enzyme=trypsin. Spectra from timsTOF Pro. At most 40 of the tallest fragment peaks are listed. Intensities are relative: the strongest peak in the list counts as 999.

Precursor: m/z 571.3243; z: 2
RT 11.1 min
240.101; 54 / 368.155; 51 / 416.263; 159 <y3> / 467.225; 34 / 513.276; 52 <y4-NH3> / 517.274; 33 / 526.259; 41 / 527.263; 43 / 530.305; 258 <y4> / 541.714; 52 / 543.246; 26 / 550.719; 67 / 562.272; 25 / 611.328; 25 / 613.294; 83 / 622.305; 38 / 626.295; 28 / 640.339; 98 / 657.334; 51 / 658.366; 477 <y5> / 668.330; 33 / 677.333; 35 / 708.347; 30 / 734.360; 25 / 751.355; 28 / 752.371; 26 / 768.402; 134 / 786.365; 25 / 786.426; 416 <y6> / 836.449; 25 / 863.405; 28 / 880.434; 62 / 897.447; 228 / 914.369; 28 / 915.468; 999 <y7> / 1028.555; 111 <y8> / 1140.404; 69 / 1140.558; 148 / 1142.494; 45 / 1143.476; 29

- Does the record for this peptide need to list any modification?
  None.

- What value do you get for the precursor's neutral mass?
  The m/z less the proton mass (1.00728), all multiplied by 2, is 1140.634 Da.

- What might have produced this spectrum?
  LIEQQNLQR [0.99]

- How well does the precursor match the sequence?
  We calculate m/z 571.3198, so the error is +7.8 ppm.

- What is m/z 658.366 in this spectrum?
  The annotation at m/z 658.366 is y5, which stands for the last 5 residues (QNLQR), charge 1+.

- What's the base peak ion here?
  At m/z 915.468 the ion is y7, which denotes the last 7 residues (EQQNLQR), charge 1+.